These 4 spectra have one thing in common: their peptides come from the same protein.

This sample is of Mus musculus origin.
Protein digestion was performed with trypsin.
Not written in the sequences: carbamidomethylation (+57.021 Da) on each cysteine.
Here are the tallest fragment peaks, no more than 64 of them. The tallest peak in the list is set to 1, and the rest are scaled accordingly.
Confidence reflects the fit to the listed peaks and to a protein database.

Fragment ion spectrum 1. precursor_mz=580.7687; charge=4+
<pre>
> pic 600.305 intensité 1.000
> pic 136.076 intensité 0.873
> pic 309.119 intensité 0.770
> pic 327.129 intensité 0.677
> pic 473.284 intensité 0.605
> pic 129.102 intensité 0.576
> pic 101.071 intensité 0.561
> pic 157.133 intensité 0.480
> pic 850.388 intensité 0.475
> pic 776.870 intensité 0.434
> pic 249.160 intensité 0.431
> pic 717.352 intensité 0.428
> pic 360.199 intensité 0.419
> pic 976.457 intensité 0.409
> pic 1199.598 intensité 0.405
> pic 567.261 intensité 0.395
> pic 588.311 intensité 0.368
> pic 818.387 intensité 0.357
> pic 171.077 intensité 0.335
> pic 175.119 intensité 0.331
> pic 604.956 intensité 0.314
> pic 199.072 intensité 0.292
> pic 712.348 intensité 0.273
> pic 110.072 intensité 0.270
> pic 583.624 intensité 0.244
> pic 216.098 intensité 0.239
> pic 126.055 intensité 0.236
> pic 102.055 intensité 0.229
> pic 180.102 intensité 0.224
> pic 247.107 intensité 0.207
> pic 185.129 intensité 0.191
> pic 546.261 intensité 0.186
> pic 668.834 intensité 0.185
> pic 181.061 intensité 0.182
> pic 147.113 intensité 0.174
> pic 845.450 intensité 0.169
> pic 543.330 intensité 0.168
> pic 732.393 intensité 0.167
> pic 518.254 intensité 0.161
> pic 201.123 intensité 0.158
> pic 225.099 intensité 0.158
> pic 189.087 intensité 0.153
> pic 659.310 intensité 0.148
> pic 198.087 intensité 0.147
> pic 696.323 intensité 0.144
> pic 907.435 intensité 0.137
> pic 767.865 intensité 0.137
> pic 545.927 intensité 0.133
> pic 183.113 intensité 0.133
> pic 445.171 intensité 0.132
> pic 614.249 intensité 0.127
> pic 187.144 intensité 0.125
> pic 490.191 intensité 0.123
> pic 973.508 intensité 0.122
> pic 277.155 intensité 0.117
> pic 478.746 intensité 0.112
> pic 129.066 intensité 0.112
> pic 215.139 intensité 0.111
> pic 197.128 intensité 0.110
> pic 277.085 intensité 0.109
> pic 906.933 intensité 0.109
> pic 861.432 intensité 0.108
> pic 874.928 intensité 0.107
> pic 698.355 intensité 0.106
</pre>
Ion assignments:
* 101.071 = imm. Q
* 102.055 = a1
* 110.072 = imm. H
* 136.076 = imm. Y
* 175.119 = y1
* 189.087 = a2
* 198.087 = int. SQ-H2O
* 199.072 = b2-H2O
* 216.098 = int. SQ
* 225.099 = int. SH
* 249.160 = int. YL-CO
* 277.085 = int. M[+15.9949]E
* 277.155 = int. YL
* 327.129 = b3-H2O
* 360.199 = y3
* 473.284 = y4
* 478.746 = y8-NH3++
* 490.191 = b4-H2O
* 518.254 = y13+++
* 567.261 = y14+++
* 588.311 = y5
* 600.305 = y10++
* 604.956 = y15+++
* 659.310 = y16+++
* 668.834 = y11++
* 712.348 = y12++
* 717.352 = y6
* 767.865 = y13-H2O++
* 776.870 = y13++
* 818.387 = y14-CH4SO++
* 845.450 = y7
* 850.388 = y14++
* 874.928 = y15-CH4SO++
* 906.933 = y15++
* 907.435 = y15++ isotope
* 973.508 = y8
* 1199.598 = y10
ID: ESQYLM[+15.9949]ESHPEQKEDIGQR
Confidence in the match: 0.99

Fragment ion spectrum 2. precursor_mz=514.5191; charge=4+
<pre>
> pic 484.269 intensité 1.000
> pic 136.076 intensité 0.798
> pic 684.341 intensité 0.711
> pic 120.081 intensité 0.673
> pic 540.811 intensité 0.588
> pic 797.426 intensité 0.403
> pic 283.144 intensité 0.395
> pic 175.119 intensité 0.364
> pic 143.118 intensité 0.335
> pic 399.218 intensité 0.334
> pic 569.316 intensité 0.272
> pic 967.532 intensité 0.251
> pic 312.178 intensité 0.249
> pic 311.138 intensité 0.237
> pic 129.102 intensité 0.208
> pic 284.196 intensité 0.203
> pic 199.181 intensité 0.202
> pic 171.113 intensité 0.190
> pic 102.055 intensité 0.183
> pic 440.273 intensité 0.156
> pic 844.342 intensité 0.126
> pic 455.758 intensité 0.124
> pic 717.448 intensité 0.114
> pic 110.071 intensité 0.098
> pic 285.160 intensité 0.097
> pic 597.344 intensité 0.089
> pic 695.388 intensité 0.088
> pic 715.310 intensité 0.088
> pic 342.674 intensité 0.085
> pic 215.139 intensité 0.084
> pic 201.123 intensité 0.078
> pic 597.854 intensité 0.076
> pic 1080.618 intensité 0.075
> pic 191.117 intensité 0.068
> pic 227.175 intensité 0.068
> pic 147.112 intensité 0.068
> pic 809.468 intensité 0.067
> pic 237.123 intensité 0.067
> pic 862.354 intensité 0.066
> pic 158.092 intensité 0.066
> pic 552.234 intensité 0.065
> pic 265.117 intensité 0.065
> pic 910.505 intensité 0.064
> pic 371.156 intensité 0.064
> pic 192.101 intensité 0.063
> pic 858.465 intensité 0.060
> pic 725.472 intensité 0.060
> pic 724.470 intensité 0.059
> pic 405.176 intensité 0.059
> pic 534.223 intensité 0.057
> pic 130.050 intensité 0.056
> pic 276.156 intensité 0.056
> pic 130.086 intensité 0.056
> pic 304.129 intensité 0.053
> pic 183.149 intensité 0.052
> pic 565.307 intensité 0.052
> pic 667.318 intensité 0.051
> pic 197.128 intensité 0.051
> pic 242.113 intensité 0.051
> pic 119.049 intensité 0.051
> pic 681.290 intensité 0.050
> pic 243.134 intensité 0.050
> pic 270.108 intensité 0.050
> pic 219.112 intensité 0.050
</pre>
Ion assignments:
* 102.055 = imm. E
* 110.071 = imm. H
* 120.081 = imm. F
* 136.076 = imm. Y
* 143.118 = int. LG-CO
* 158.092 = y1-NH3
* 171.113 = int. LG
* 175.119 = y1
* 199.181 = int. IL-CO
* 215.139 = int. EI-CO
* 227.175 = int. IL
* 237.123 = int. YT-CO
* 243.134 = int. EI
* 265.117 = int. YT
* 276.156 = y4-H2O++
* 283.144 = a2
* 284.196 = int. ILG
* 285.160 = y4++
* 311.138 = b2
* 312.178 = y2
* 342.674 = y5++
* 399.218 = y6++
* 440.273 = y3
* 455.758 = y7++
* 484.269 = y8++
* 540.811 = y9++
* 569.316 = y4
* 667.318 = y5-NH3
* 684.341 = y5
* 715.310 = b6-H2O
* 797.426 = y6
* 844.342 = b7-H2O
* 862.354 = b7
* 910.505 = y7
* 967.532 = y8
* 1080.618 = y9
ID: YFYTGTEILGLIDEKHR
Confidence in the match: 0.99

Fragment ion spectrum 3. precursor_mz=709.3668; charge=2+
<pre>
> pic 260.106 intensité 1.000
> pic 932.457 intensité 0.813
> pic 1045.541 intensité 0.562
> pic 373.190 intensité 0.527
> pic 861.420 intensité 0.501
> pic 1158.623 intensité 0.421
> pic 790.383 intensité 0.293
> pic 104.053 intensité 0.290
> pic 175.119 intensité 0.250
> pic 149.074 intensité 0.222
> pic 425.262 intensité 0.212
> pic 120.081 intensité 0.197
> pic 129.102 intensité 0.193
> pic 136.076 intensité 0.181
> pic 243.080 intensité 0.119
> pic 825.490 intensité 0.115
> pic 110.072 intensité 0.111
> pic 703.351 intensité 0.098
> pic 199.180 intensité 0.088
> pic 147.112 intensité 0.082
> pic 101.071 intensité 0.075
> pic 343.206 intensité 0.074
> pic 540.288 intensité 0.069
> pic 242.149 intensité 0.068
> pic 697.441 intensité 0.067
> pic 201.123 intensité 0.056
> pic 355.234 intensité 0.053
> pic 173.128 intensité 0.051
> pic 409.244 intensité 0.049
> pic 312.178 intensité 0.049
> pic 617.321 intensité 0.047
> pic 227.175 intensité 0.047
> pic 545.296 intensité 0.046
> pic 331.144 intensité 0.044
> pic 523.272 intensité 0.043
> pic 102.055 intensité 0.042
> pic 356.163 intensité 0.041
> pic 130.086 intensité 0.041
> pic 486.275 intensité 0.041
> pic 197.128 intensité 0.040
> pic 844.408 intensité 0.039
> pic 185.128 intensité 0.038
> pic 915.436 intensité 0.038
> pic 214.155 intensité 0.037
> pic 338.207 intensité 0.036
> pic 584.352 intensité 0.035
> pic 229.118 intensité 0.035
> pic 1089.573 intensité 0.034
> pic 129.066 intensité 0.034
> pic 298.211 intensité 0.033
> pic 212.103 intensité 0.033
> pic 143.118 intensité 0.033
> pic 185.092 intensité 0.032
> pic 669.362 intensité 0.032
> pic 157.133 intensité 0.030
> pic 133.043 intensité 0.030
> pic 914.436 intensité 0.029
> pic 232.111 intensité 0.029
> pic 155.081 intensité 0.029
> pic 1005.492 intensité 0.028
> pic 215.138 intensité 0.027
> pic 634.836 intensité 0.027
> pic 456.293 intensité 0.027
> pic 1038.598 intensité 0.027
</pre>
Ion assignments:
* 101.071 = imm. Q
* 104.053 = imm. M
* 110.072 = imm. H
* 136.076 = imm. Y
* 157.133 = int. LA-CO
* 175.119 = y1
* 185.128 = int. LA
* 199.180 = int. LL-CO
* 201.123 = int. DL-CO
* 214.155 = int. QL-CO
* 227.175 = int. LL
* 229.118 = int. DL
* 232.111 = a2
* 242.149 = int. QL
* 243.080 = b2-NH3
* 260.106 = b2
* 298.211 = int. LLA
* 312.178 = y2
* 355.234 = int. QLL
* 356.163 = b3-NH3
* 373.190 = b3
* 425.262 = y3
* 486.275 = b4
* 523.272 = y9++
* 540.288 = y4
* 634.836 = y11-H2O++
* 703.351 = y5
* 790.383 = y6
* 861.420 = y7
* 915.436 = y8-NH3
* 932.457 = y8
* 1045.541 = y9
* 1158.623 = y10
ID: MQLLAASYDLHR
Confidence in the match: 0.99

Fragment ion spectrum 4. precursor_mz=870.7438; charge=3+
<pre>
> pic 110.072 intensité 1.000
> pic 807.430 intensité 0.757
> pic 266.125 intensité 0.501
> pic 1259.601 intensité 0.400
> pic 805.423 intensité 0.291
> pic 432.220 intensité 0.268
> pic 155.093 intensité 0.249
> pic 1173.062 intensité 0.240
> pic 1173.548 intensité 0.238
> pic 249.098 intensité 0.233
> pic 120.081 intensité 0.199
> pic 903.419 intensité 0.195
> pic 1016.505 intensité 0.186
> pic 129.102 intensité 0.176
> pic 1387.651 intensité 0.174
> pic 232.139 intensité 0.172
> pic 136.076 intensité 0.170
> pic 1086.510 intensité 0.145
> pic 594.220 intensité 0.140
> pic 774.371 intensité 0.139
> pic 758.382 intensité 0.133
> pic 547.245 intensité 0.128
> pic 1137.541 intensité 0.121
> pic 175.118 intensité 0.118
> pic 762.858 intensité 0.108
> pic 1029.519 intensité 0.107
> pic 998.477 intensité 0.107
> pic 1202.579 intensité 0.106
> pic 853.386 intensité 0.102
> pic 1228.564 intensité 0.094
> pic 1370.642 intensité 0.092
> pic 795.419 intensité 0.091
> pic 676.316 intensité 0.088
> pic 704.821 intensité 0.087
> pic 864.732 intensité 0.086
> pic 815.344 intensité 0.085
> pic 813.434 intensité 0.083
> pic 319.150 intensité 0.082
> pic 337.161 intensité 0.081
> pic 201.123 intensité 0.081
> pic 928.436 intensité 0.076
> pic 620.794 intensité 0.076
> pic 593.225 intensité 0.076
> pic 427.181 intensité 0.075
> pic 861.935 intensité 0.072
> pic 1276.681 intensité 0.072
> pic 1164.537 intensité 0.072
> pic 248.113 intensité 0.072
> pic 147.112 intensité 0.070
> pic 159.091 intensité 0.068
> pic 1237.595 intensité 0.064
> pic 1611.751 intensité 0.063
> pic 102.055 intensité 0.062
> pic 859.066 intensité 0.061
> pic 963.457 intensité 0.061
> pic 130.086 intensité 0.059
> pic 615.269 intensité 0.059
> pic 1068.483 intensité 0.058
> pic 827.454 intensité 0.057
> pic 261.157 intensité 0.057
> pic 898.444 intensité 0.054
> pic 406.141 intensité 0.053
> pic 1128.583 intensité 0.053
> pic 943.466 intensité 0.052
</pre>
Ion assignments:
* 102.055 = imm. E
* 110.072 = imm. H
* 120.081 = imm. F
* 159.091 = imm. W
* 175.118 = y1
* 232.139 = y2
* 248.113 = b2-H2O
* 249.098 = b2-NH3
* 266.125 = b2
* 319.150 = b3-H2O
* 337.161 = b3
* 432.220 = y4
* 547.245 = y5
* 615.269 = b5
* 676.316 = b12++
* 704.821 = b13++
* 762.858 = y13++
* 774.371 = y7
* 815.344 = b7
* 864.732 = prec-H2O+++
* 898.444 = y16++
* 903.419 = y8
* 928.436 = b8
* 998.477 = y18++
* 1016.505 = y9
* 1068.483 = b10-H2O
* 1086.510 = b10
* 1137.541 = y20++
* 1164.537 = y21-NH3++
* 1173.062 = y21++
* 1202.579 = y10
* 1228.564 = y22-NH3++
* 1259.601 = y11
* 1370.642 = y12-NH3
* 1387.651 = y12
* 1611.751 = y14
ID: HQAFMAELASHQGWLENIDAEGR
Confidence in the match: 0.99

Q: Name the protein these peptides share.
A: Spectrin beta chain, erythrocytic (Sptb, P15508).